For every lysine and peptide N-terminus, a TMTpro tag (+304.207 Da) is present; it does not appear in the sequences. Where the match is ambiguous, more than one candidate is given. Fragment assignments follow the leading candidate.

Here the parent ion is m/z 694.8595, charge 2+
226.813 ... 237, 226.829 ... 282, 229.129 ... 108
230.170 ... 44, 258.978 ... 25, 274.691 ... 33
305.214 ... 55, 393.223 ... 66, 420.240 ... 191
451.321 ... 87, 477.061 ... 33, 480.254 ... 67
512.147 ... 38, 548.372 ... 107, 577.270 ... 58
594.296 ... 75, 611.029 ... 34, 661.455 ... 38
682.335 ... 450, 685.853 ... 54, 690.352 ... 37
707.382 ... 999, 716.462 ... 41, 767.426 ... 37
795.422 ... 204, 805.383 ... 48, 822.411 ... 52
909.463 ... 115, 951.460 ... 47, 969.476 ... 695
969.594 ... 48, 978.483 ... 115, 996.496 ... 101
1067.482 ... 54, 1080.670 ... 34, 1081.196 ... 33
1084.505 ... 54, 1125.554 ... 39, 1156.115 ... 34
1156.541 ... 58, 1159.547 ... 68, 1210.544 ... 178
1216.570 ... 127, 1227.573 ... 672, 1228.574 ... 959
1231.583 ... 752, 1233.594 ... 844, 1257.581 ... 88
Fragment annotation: 707.382 y6; 969.476 y8; 682.335 b3; 795.422 b4; 420.240 b1; 978.483 b6-H2O; 909.463 b5; 229.129 y2-NH3; 996.496 b6; 594.296 y5; 480.254 y4; 393.223 y3; 577.270 y5-NH3; 305.214 intact tag; 685.853 parent-H2O^2; 822.411 y7; 805.383 y7-NH3; 951.460 y8-H2O; 1125.554 b7-H2O; 767.426 a4; 690.352 y6-NH3
Candidates:
- DFDLNSFAR (confidence 0.99)
PTMs: only the fixed ones; Intensity explained: 42%; Backbone bonds with an ion: 6 of 8; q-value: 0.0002; Protein match: Peptidase T (pepT, Q6MJ83); Position in protein: 290-298; Organism: Bdellovibrio bacteriovorus; Measured neutral mass: 1387.704 Da

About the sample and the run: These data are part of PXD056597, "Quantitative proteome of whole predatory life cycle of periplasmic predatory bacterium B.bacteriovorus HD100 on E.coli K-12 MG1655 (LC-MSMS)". Species of origin: Bdellovibrio bacteriovorus HD100. Experimental condition: strain: HD100 and K-12 MG1655; material: cell pellet; genotype: wild type; medium: Ca/HEPES buffer. Proteins were subjected to digestion with trypsin. Spectra were acquired on Orbitrap Fusion Lumos.